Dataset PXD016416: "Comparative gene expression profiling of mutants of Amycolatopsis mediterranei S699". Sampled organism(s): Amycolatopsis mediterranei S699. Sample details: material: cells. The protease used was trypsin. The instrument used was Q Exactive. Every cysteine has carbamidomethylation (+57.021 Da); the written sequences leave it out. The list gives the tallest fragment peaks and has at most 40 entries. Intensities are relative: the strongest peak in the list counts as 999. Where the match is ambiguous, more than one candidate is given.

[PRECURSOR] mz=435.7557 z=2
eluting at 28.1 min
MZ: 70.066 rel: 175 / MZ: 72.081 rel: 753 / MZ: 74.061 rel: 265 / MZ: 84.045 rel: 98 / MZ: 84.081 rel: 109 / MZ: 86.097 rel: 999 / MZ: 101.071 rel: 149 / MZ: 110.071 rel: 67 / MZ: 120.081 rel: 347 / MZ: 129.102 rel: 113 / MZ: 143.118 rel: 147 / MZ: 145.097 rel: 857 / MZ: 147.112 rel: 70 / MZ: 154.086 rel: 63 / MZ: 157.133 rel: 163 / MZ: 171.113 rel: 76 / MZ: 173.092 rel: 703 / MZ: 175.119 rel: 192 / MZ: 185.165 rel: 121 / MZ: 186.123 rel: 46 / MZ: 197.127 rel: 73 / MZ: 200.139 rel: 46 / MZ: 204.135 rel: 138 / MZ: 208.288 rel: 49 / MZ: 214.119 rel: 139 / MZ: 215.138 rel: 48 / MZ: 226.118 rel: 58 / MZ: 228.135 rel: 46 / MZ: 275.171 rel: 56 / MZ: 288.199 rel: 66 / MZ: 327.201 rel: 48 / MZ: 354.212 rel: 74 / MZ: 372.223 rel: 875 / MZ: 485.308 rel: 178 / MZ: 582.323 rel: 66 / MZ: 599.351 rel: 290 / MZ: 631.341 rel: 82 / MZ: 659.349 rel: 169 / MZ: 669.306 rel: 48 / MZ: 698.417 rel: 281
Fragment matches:
y1 +K	147.11
y2 +G	204.14
y3 +A	275.17
y4 +P	372.22
y5 +L	485.31
y6 +N	599.35
y7 +V	698.42
b2 +TA	173.09
y1-H2O	129.10
y2-H2O	186.12
y4-H2O	354.21
y6-NH3	582.32
a1	74.06
a2	145.10
internal AV-CO	143.12
internal AV	171.11
internal NL-CO	200.14
internal VN	214.12
internal PAG	226.12
internal NL	228.14
internal VNL	327.20
P immonium	70.07
V immonium	72.08
K-NH3 immonium	84.08
L/I immonium	86.10
Assignment: TAVNLPAGK (99%)
PTMs: none; Calculated mass: 869.4971 Da; Error: -0.3 ppm; Matched intensity: 79%; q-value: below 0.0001; Precursor neutral mass: 869.497 Da; Order taken from the database: T1-A2